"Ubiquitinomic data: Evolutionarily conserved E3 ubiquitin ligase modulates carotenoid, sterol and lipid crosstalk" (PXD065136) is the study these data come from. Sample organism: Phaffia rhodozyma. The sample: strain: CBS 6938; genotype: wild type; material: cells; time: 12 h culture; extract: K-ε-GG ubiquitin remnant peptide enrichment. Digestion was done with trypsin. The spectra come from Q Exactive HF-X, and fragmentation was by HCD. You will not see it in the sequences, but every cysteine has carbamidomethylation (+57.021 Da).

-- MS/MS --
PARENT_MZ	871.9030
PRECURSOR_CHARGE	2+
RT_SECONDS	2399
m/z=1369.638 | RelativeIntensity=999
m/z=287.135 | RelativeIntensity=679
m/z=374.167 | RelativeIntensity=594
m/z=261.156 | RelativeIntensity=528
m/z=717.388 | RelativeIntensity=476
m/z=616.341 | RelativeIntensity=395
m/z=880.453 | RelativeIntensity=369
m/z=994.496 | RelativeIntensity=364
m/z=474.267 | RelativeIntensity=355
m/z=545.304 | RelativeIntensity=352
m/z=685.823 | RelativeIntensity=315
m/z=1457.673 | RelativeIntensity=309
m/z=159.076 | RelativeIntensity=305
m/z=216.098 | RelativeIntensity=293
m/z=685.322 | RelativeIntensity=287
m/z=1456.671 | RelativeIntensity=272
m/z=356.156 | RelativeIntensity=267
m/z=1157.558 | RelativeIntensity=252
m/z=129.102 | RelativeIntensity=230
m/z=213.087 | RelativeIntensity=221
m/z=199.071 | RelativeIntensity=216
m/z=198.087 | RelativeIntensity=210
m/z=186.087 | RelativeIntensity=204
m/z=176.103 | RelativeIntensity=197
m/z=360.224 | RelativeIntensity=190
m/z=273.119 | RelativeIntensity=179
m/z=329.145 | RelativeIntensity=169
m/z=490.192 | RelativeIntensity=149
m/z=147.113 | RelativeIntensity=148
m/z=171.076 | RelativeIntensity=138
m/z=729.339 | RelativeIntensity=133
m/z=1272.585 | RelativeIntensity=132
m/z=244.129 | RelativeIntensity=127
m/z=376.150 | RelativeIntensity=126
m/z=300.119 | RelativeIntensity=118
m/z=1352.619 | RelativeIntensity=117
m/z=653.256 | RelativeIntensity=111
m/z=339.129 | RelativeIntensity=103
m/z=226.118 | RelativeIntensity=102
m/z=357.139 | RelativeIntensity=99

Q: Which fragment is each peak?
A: 147.11 (y1); 261.16 (y2); 360.22 (y3); 474.27 (y4); 545.30 (y5); 616.34 (y6); 717.39 (y7); 880.45 (y8); 994.50 (y9); 1157.56 (y10); 1272.59 (y11); 1369.64 (y12); 685.32 (y12++); 1456.67 (y13); 159.08 (b2); 287.14 (b3); 374.17 (b4); 129.10 (y1-H2O); 244.13 (y2-NH3); 1352.62 (y12-NH3); 356.16 (b4-H2O); 357.14 (b4-NH3); 186.09 (internal GQ); 198.09 (internal QS-H2O); 213.09 (internal PD); 216.10 (internal QS); 273.12 (internal GQS); 300.12 (internal SPD); 376.15 (internal PDY); 490.19 (internal PDYN); 653.26 (internal PDYNY); 685.82 (y12++ 13C); 1457.67 (y13 13C)

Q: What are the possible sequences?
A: TGQSPDYNYTAANVNK [99%]

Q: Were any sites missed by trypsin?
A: Zero.

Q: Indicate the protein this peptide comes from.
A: Cytochrome c (A0A0F7SM84), residues 45 to 60.

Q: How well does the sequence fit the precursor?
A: The mass error is +0.4 ppm, as the calculated m/z is 871.9026.